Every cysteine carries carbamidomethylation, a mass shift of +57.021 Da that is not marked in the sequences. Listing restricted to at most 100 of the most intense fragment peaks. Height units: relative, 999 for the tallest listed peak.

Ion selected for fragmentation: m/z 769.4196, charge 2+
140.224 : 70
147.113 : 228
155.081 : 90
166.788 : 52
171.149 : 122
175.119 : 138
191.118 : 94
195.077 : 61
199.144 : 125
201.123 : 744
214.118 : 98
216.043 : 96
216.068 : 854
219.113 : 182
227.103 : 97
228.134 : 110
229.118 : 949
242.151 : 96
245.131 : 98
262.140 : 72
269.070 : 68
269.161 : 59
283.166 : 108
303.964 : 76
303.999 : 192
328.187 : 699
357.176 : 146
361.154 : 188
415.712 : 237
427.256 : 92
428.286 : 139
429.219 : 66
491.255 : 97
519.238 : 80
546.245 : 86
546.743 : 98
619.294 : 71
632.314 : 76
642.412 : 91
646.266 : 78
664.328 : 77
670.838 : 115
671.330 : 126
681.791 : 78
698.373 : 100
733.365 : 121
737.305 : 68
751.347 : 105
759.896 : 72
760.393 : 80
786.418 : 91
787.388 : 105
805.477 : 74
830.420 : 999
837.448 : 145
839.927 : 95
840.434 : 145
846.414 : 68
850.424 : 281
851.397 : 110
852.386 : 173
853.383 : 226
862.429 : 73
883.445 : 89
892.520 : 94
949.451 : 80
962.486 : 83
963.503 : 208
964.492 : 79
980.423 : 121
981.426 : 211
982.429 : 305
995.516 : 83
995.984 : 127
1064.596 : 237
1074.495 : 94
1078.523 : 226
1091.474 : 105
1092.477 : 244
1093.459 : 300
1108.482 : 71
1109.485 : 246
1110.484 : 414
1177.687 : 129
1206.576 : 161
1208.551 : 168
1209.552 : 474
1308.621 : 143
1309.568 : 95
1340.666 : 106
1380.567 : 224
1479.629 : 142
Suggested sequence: VNM[+15.9949]ITASYITPALK
Assignment confidence: fairly confident
Alternatives: none in contention
Modified residues: oxidation on M3 | Chemical formula: C69H116N16O21S | Precursor mass error: +1.6 ppm | Source protein: Alpha-aminoadipic semialdehyde synthase, mitochondrial (AASS, A8E657) | Precursor neutral mass: 1536.825 Da | Order not shown by the fragments: V1-N2, T5-A6, I9-T10, P11-L13
Annotated peaks: 147.113 [y1]; 214.118 [b2]; 361.154 [b3]; 428.286 [y4]; 642.412 [y6]; 733.365 [b7]; 805.477 [y7]; 892.520 [y8]; 1064.596 [y10]; 1177.687 [y11]

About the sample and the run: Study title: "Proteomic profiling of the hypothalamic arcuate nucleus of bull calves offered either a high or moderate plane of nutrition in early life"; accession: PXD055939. The specimen is from Bos taurus. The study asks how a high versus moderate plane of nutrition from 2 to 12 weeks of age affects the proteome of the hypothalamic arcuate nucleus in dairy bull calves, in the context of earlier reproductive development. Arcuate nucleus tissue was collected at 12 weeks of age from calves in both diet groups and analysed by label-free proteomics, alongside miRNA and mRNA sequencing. The sample: material: hypothalamic arcuate nucleus. Proteins were subjected to digestion with trypsin. Instrument: Q Exactive HF, HCD.